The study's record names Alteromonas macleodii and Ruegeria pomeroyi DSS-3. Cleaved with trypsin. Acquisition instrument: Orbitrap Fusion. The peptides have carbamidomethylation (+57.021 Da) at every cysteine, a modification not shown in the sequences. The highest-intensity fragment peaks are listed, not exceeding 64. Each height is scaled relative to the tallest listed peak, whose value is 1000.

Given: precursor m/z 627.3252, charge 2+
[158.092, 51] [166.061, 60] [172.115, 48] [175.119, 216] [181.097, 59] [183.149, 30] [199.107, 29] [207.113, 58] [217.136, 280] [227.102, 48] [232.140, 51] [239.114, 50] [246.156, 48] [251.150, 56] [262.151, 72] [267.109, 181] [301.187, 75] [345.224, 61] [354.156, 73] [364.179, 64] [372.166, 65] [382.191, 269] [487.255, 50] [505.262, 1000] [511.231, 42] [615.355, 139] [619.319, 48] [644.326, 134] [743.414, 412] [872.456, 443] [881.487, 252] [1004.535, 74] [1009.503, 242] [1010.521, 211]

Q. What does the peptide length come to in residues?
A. Peptide length = 11 residues.

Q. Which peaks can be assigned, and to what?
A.
175.119 → y1 +R
232.140 → y2 +G
345.224 → y3 +L
615.355 → y6 +NGV
743.414 → y7 +Q
872.456 → y8 +E
505.262 → y9^2+ +H
382.191 → b3 +MIH
511.231 → b4 +E
158.092 → y1-17
364.179 → b3-18
217.136 → a2
239.114 → internal HE-28
251.150 → internal IH
267.109 → internal HE

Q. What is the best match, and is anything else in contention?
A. MIHEQNGVLGR
Estimated confidence: very high, 99%
Could also be: n/a